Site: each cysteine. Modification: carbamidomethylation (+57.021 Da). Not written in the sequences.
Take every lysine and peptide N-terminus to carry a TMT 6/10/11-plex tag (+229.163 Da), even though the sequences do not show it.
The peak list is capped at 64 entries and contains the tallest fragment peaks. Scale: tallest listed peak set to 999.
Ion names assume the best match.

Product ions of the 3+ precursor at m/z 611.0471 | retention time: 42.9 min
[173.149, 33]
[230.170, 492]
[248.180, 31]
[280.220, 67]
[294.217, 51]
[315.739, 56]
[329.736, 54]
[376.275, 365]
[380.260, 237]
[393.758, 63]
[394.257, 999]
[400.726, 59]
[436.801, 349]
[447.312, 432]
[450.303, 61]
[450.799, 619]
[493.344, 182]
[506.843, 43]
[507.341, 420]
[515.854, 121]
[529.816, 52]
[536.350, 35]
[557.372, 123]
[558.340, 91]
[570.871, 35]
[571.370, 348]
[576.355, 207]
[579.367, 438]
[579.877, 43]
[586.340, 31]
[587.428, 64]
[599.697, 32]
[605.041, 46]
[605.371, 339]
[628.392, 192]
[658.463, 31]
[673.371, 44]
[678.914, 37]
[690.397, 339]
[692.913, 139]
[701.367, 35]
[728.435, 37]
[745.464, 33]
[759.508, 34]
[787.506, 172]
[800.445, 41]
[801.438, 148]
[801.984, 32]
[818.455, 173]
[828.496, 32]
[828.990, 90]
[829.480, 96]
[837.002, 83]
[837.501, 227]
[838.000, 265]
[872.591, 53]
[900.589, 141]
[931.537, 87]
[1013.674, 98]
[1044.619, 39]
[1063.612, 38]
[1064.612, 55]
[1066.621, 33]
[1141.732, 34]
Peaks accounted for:
m/z 376.275: y1
m/z 447.312: y2
m/z 576.355: y3
m/z 690.397: y4
m/z 818.455: y5
m/z 931.537: y6
m/z 1044.619: y7
m/z 587.428: b1
m/z 294.217: b1²⁺
m/z 658.463: b2
m/z 329.736: b2²⁺
m/z 787.506: b3
m/z 394.257: b3²⁺
m/z 900.589: b4
m/z 450.799: b4²⁺
m/z 1013.674: b5
m/z 507.341: b5²⁺
m/z 1141.732: b6
m/z 571.370: b6²⁺
m/z 628.392: b7²⁺
m/z 692.913: b8²⁺
m/z 728.435: b9²⁺
m/z 558.340: y3-H2O
m/z 673.371: y4-NH3
m/z 800.445: y5-H2O
m/z 400.726: y5-H2O²⁺
m/z 759.508: a3
m/z 872.591: a4
m/z 605.041: precursor-H2O³⁺
m/z 605.371: precursor-NH3³⁺
m/z 230.170: whole tag
Top candidate: KAELLQNEAK
Probability: 99%
Mods: only the fixed ones
Formula: C73[13C]12H146N17[15N]3O23
Monoisotopic mass: 1830.1183 Da
Precursor error: +0.6 ppm
Share of listed intensity explained: 66%
Cleavages seen: 9 of 9
Observed mass: 1830.119 Da
Order taken from the database: none

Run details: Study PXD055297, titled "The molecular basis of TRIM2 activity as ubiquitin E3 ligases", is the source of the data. Species in the dataset: Homo sapiens and Mus musculus. Sample details: method: TMT isobaric labelling, high pH reversed-phase fractionation, nanoLC-MS/MS DDA; fraction: fraction 3. Enzyme: trypsin. Fragmented by HCD.